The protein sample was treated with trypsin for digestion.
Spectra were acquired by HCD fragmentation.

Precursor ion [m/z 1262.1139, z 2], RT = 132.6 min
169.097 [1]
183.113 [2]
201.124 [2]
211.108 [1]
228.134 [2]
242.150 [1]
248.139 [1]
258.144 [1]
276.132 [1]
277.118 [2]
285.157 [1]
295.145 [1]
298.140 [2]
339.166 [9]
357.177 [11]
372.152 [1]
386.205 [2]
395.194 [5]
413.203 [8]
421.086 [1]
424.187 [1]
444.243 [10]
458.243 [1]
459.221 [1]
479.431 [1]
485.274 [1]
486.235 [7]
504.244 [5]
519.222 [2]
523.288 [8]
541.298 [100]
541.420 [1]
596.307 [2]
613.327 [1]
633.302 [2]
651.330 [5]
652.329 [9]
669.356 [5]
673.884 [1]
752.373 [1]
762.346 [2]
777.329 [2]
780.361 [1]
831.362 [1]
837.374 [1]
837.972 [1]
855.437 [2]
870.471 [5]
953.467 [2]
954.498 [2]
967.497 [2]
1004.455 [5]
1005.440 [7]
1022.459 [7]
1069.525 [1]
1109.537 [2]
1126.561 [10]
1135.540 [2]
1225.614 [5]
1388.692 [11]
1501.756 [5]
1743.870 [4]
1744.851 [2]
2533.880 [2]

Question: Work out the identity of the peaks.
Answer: [(541.298, "y5"), (1388.692, "y12"), (357.177, "b3"), (444.243, "y4"), (1126.561, "y10"), (652.329, "y6-NH3"), (339.166, "b3-H2O"), (523.288, "y5-H2O"), (1022.459, "b9"), (1005.440, "b9-NH3"), (486.235, "b4-H2O"), (395.194, "internal-PPAE"), (1225.614, "y11"), (1004.455, "b9-H2O"), (1501.756, "y13"), (504.244, "b4"), (669.356, "y6"), (1743.870, "y16"), (633.302, "b5-H2O"), (954.498, "y8"), (855.437, "y7"), (1135.540, "b10"), (201.124, "a2"), (228.134, "internal-VQ"), (298.140, "internal-PAE"), (762.346, "b6-H2O"), (1109.537, "y10-NH3"), (277.118, "internal-FE"), (248.139, "internal-QF-CO"), (780.361, "b6"), (1069.525, "y9"), (372.152, "internal-EGNA"), (258.144, "y2-H2O"), (169.097, "internal-PA"), (276.132, "internal-QF"), (295.145, "internal-FF"), (837.374, "b7"), (211.108, "b2-H2O"), (424.187, "internal-FFE")]

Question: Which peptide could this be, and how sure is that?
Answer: EVQFFEGNAIYVGDVWQPPAEK [confident, 99%]

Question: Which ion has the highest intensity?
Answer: m/z 541.298: y5, the last 5 residues (PPAEK), charge 1+.